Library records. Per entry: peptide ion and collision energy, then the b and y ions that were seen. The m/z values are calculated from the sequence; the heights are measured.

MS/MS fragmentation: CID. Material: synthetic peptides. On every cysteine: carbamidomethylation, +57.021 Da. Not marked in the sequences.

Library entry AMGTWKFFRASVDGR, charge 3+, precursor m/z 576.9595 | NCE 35
175.119 48 y1
203.085 32 b2
232.140 619 y2
260.106 16 b3
361.154 32 b4
380.707 16 y7^2
446.236 16 y4
454.241 63 y8^2
485.236 16 b8^2
527.775 190 y9^2
533.268 32 y5
547.233 143 b5
563.287 63 b9^2
591.823 206 y10^2
604.305 222 y6
642.321 32 b11^2
675.328 32 b6
684.862 285 y11^2
691.856 16 b12^2
735.386 95 y12^2
749.369 999 b13^2
763.897 904 y13^2
822.397 16 b7
829.417 79 y14^2

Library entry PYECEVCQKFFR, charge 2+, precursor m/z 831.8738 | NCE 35
261.123 100 b2
322.187 140 y2
390.166 210 b3
469.256 509 y3
492.758 20 y7^2
550.197 110 b4
557.279 20 y8^2
597.351 320 y4
637.294 240 y9^2
671.284 10 b10^2
679.239 230 b5
701.816 639 y10^2
725.409 250 y5
778.308 230 b6
783.347 619 y11^2
885.440 999 y6
938.338 90 b7
984.508 609 y7
1066.397 120 b8
1113.551 360 y8
1194.492 220 b9
1273.582 639 y9
1341.560 110 b10
1402.624 350 y10
1488.629 180 b11
1565.688 40 y11

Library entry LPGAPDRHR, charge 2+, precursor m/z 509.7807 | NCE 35
175.119 270 y1
211.144 20 b2
268.166 30 b3
292.157 30 y4^2
312.178 220 y2
339.203 300 b4
340.683 110 y5^2
354.195 30 b7^2
376.202 120 y6^2
404.712 699 y7^2
422.725 180 b8^2
436.255 100 b5
453.239 350 y8^2
468.279 999 y3
551.282 639 b6
583.306 20 y4
680.359 120 y5
707.383 160 b7
808.417 20 y7
844.442 589 b8
905.470 10 y8

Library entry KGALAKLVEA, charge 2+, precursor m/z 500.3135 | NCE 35
186.124 30 b2
219.098 90 y2
257.161 40 b3
280.176 20 y5^2
285.192 40 b6^2
315.695 20 y6^2
318.166 70 y3
341.734 70 b7^2
370.245 180 b4
372.237 50 y7^2
391.268 140 b8^2
407.755 30 y8^2
431.250 50 y4
436.266 50 y9^2
441.282 789 b5
455.790 999 b9^2
559.345 120 y5
569.377 180 b6
630.382 270 y6
682.461 200 b7
743.466 110 y7
781.529 809 b8
814.503 120 y8
871.525 649 y9
910.572 30 b9

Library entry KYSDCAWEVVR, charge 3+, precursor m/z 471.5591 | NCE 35
175.119 70 y1
187.132 40 y3^2
251.653 40 y4^2
274.187 160 y2
292.166 20 b2
327.631 50 b5^2
344.692 410 y5^2
363.150 180 b6^2
373.256 470 y3
379.198 20 b3
380.211 60 y6^2
456.189 999 b7^2
460.226 20 y7^2
494.225 20 b4
502.298 809 y4
520.711 490 b8^2
561.256 20 y9^2
570.245 170 b9^2
619.779 80 b10^2
642.788 30 y10^2
654.255 110 b5
688.378 370 y5
725.292 390 b6
759.415 20 y6
911.372 70 b7
1040.414 20 b8

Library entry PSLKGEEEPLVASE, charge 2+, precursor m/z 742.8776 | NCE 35
235.092 100 y2
298.176 50 b3
306.130 140 y3
371.193 20 b7^2
405.198 70 y4
426.271 100 b4
435.714 10 b8^2
483.293 30 b5
484.240 70 b9^2
518.282 20 y5
540.782 330 b10^2
590.316 529 b11^2
594.293 50 y11^2
612.335 310 b6
615.335 639 y6
625.835 979 b12^2
650.835 70 y12^2
669.351 999 b13^2
694.351 40 y13^2
870.420 829 b8
873.420 60 y8
967.473 50 b9
1002.463 10 y9
1059.484 80 y10
1080.557 430 b10
1179.626 989 b11
1187.579 30 y11
1250.663 280 b12
1300.663 20 y12
1337.695 20 b13
1387.695 10 y13

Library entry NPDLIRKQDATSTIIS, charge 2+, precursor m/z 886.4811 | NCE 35
327.130 20 b3
332.218 10 y3
440.214 120 b4
483.280 20 b8^2
520.298 30 y5
540.793 40 b9^2
553.298 120 b5
576.312 20 b10^2
610.336 10 y11^2
626.836 70 b11^2
666.878 60 y12^2
670.352 70 b12^2
692.383 70 y7
709.399 190 b6
720.876 210 b13^2
723.420 130 y13^2
777.418 699 b14^2
780.933 350 y14^2
807.409 90 y8
829.460 130 y15^2
833.960 999 b15^2
837.494 120 b7
935.468 10 y9
965.553 180 b8
1063.563 70 y10
1080.580 370 b9
1151.617 130 b10
1219.664 40 y11
1252.664 70 b11
1332.748 30 y12
1339.696 20 b12
1440.744 60 b13
1445.832 20 y13

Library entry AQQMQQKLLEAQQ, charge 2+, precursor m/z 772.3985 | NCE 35
275.135 150 y2
328.162 70 b3
422.211 10 b7^2
459.202 40 b4
475.215 90 y4
587.261 110 b5
588.299 50 y5
599.816 40 b10^2
608.821 20 y10^2
635.335 230 b11^2
672.851 180 y11^2
699.364 999 b12^2
701.383 30 y6
715.319 120 b6
829.478 210 y7
957.536 100 y8
1069.582 30 b9
1085.595 80 y9
1198.625 20 b10
1269.662 420 b11
1344.694 40 y11
1397.721 70 b12

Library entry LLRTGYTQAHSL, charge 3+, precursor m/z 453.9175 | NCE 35
132.102 18 y1
219.134 71 y2
227.175 71 b2
242.666 36 b4^2
271.176 18 b5^2
278.148 89 y5^2
328.672 464 y6^2
352.708 214 b6^2
356.193 71 y3
383.277 89 b3
403.232 357 b7^2
410.203 553 y7^2
427.230 535 y4
438.714 321 y8^2
467.261 285 b8^2
489.238 18 y9^2
502.780 36 b9^2
541.346 89 b5
555.289 446 y5
567.289 999 y10^2
571.309 214 b10^2
614.825 392 b11^2
623.831 410 y11^2
656.336 303 y6
704.409 321 b6
805.457 54 b7
819.400 36 y7

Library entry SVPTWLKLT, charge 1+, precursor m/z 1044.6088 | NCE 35
361.245 20 y3
385.208 50 b4
474.329 30 y4
571.287 20 b5
660.408 40 y5
684.372 70 b6
812.466 210 b7
858.508 320 y7
925.551 999 b8

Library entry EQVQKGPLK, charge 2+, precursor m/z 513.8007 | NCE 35
147.113 119 y1
258.108 337 b2
260.197 76 y2
271.687 43 y5^2
307.169 11 b5^2
335.716 43 y6^2
357.250 293 y3
384.206 130 b7^2
385.250 380 y7^2
414.271 999 y4
440.748 565 b8^2
449.279 684 y8^2
485.235 869 b4
542.366 467 y5
613.330 98 b5
670.352 402 b6
767.405 54 b7
769.493 630 y7
880.489 413 b8
897.552 326 y8

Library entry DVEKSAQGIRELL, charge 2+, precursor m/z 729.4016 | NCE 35
215.103 30 b2
245.186 10 y2
344.145 70 b3
374.229 10 y3
408.198 10 b8^2
414.751 20 y7^2
450.269 10 y8^2
472.240 50 b4
530.330 360 y4
542.791 90 b10^2
557.833 270 y10^2
559.272 130 b5
607.312 210 b11^2
622.354 150 y11^2
630.309 70 b6
643.414 100 y5
663.854 819 b12^2
671.888 470 y12^2
700.435 470 y6
758.368 70 b7
815.389 30 b8
828.494 270 y7
899.531 450 y8
928.473 90 b9
986.563 999 y9
1084.575 40 b10
1114.658 120 y10
1213.617 20 b11
1243.700 50 y11